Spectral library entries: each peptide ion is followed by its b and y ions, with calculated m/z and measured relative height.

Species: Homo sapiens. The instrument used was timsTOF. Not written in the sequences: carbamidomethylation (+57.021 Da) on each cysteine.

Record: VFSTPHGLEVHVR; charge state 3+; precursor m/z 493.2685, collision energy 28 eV
473.764 (3418) (y8++)
510.315 (4092) (y4)
522.291 (5483) (y9++)
572.815 (2827) (y10++)
616.331 (3796) (y11++)
639.357 (4768) (y5)
652.343 (2913) (b12++)
689.865 (10000) (y12++)
752.441 (2236) (y6)
809.463 (3796) (y7)
946.522 (4050) (y8)
1043.574 (1603) (y9)
1144.622 (2152) (y10)
1204.611 (1857) (b11)

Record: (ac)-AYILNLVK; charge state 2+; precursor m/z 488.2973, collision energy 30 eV
246.181 (2424) (y2)
277.118 (5630) (b2)
359.265 (4893) (y3)
390.202 (3982) (b3)
473.308 (3723) (y4)
503.286 (2078) (b4)
586.392 (10000) (y5)
617.329 (3464) (b5)
699.476 (4719) (y6)
730.413 (4243) (b6)
862.540 (2251) (y7)

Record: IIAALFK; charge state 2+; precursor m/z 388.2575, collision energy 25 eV
294.181 (2981) (y2)
407.265 (5596) (y3)
478.302 (3210) (y4)
549.340 (10000) (y5)
662.424 (3394) (y6)

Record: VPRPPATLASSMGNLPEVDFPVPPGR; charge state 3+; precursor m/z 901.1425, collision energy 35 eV
385.221 (5796) (y7++)
426.246 (2817) (y4)
525.314 (1707) (y5)
605.317 (4326) (y11++)
622.367 (3293) (y6)
633.337 (3611) (b13++)
661.859 (4404) (y12++)
690.359 (2898) (b14++)
746.901 (3730) (b15++)
747.391 (10000) (y14++)
769.436 (1666) (y7)
859.948 (3374) (b17++)
884.462 (3215) (y8)
903.541 (1111) (b9)
935.462 (3572) (y18++)
966.996 (4048) (b19++)
983.531 (2581) (y9)
1042.528 (2142) (y20++)
1077.605 (1904) (b11)
1138.591 (3650) (b22++)
1187.117 (1666) (b23++)
1209.626 (3135) (y11)
1253.150 (754) (y24++)
1379.710 (2222) (b14)
1492.794 (1587) (b15)
1493.775 (1071) (y14)

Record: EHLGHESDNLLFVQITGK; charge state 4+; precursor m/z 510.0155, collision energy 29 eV
305.182 (3425) (y3)
380.193 (3252) (b3)
395.678 (4497) (b7++)
418.266 (4290) (y4)
510.212 (10000) (b9++)
546.325 (1730) (y5)
566.755 (2007) (b10++)
645.393 (1211) (y6)
792.461 (5571) (y7)
905.375 (3115) (b8)
905.545 (1349) (y8)
1019.418 (2318) (b9)
1132.502 (2214) (b10)

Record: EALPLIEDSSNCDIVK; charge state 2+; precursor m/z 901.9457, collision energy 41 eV
314.171 (4670) (b3)
411.224 (4868) (b4)
474.292 (4539) (y4)
524.308 (4080) (b5)
634.323 (2106) (y5)
637.392 (4014) (b6)
748.366 (5791) (y6)
766.435 (3816) (b7)
835.398 (10000) (y7)
922.430 (2106) (y8)
1037.457 (6577) (y9)
1166.499 (4080) (y10)
1279.583 (7173) (y11)
1392.667 (2566) (y12)
1489.720 (2764) (y13)
1557.710 (2302) (b14)
1602.804 (5659) (y14)

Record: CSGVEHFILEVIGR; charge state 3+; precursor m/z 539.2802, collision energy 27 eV
232.140 (2330) (y2)
305.091 (4736) (b3)
335.634 (10000) (b6++)
343.713 (3083) (y6++)
345.224 (2856) (y3)
404.160 (5415) (b4)
409.169 (4097) (b7++)
444.293 (4548) (y4)
522.253 (3157) (b9++)
533.202 (3308) (b5)
542.319 (3572) (y9++)
573.336 (1316) (y5)
606.840 (3044) (y10++)
670.261 (2068) (b6)
684.885 (5977) (y12++)
686.420 (2820) (y6)
728.401 (4963) (y13++)
799.504 (3044) (y7)
817.330 (1692) (b7)
930.414 (2856) (b8)
946.572 (1466) (y8)
1043.498 (1316) (b9)
1083.631 (1203) (y9)
1212.674 (1578) (y10)

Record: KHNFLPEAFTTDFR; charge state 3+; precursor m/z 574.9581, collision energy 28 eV
322.187 (7832) (y2)
380.204 (6084) (b3)
527.273 (3357) (b4)
538.262 (8530) (y4)
542.259 (6362) (y9++)
542.782 (10000) (b9++)
593.306 (5454) (b10++)
639.310 (4685) (y5)
640.357 (3845) (b5)
737.409 (6084) (b6)
786.378 (1818) (y6)
857.415 (4546) (y7)
937.489 (3987) (b8)
986.458 (2937) (y8)
1083.510 (2168) (y9)

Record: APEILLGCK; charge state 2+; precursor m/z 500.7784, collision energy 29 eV
298.140 (2559) (b3)
307.143 (1693) (y2)
364.165 (1437) (y3)
411.224 (1693) (b4)
477.249 (3169) (y4)
524.308 (1279) (b5)
590.333 (4409) (y5)
637.392 (1654) (b6)
703.417 (3682) (y6)
832.460 (10000) (y7)
854.444 (1221) (b8)
929.512 (768) (y8)

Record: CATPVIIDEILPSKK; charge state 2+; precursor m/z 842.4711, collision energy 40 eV
232.075 (10000) (b2)
333.123 (6323) (b3)
430.175 (2585) (b4)
459.293 (7471) (y4)
529.244 (4253) (b5)
572.377 (2299) (y5)
685.461 (2759) (y6)
929.530 (2069) (y8)
1042.614 (6035) (y9)
1112.566 (2069) (b10)
1155.698 (4138) (y10)
1351.820 (3794) (y12)
1452.867 (1609) (y13)

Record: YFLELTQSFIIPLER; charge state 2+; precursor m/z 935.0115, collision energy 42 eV
311.139 (8110) (b2)
417.246 (8442) (y3)
424.223 (6001) (b3)
514.298 (9668) (y4)
553.266 (3889) (b4)
627.382 (3223) (y5)
666.350 (4888) (b5)
767.397 (8999) (b6)
887.535 (9888) (y7)
974.567 (5776) (y8)
1102.625 (3445) (y9)
1129.556 (4111) (b9)
1203.673 (5776) (y10)
1242.641 (6445) (b10)
1316.757 (4333) (y11)
1355.725 (10000) (b11)